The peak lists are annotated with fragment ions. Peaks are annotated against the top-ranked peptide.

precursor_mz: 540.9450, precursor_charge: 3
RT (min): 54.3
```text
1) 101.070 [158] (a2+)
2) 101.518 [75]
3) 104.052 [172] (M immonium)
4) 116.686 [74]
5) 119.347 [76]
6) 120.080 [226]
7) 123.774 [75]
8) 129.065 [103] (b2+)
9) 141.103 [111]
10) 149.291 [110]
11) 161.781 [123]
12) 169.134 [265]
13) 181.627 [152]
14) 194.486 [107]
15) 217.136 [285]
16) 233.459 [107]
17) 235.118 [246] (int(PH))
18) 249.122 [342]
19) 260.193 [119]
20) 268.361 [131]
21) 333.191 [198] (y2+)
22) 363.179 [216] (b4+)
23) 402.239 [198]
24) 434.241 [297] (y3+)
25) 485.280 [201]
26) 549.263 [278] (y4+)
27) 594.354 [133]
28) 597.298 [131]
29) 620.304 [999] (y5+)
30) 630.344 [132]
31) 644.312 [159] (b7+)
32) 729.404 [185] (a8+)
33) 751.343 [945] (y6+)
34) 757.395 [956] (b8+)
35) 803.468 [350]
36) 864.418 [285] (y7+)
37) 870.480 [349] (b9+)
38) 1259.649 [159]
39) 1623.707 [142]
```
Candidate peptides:
  GAPHPPSLLMADTWK 0.99
Cleavages seen: 9 of 14
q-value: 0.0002
Precursor neutral mass: 1619.813 Da
Order not shown by the fragments: G1-A2, P3-H4, P5-S7, W14-K15

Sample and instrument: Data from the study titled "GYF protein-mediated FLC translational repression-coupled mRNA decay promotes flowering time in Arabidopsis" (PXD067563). Sample species: Arabidopsis thaliana. Seedling protein extract pulled down with GFP-Trap agarose, on-bead trypsin digestion, C18 ZipTip desalting, LC-MS/MS on Orbitrap Eclipse. Recorded for this sample: material: seedlings; time: 1 week old; genotype: gyf-1 complemented with pGYF1-GYF1-GFP; treatment: GFP-Trap pull-down; extract: GFP-Trap immunoprecipitate, on-bead digest. Proteolysis was carried out with trypsin. The mass spectrometer used was Orbitrap Eclipse, with HCD as the fragmentation method.